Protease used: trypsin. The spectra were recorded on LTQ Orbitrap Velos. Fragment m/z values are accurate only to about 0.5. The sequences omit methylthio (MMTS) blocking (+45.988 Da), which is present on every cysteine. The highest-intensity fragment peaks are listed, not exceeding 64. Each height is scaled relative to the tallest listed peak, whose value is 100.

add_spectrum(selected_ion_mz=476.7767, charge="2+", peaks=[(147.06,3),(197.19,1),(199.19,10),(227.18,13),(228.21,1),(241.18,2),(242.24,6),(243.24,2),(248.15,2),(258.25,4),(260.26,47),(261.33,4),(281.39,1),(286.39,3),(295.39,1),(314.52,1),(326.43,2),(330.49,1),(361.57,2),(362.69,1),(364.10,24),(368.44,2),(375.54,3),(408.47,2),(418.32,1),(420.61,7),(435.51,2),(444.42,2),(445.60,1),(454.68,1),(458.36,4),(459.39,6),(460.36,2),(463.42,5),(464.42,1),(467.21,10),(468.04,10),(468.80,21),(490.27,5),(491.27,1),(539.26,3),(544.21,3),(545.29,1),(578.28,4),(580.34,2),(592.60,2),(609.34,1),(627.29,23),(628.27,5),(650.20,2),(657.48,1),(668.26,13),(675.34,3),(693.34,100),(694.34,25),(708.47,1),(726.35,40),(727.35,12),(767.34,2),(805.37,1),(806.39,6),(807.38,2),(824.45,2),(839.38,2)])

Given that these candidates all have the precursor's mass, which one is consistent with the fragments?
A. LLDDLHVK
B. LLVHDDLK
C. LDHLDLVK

Answer: B

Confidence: 99%
Annotation: y1 (147.06); a2 (199.19); b2 (227.18); y2-H2O (242.24); y2 (260.26); y6(2+) (364.10); b4 (463.42); b4 M+1 (464.42); prec-H2O(2+) (468.04); y4 (490.27); y4 M+1 (491.27); b5 (578.28); y5 (627.29); y5 M+1 (628.27); b6-H2O (675.34); b6 (693.34); b6 M+1 (694.34); y6 (726.35); y6 M+1 (727.35); b7 (806.39); b7 M+1 (807.38)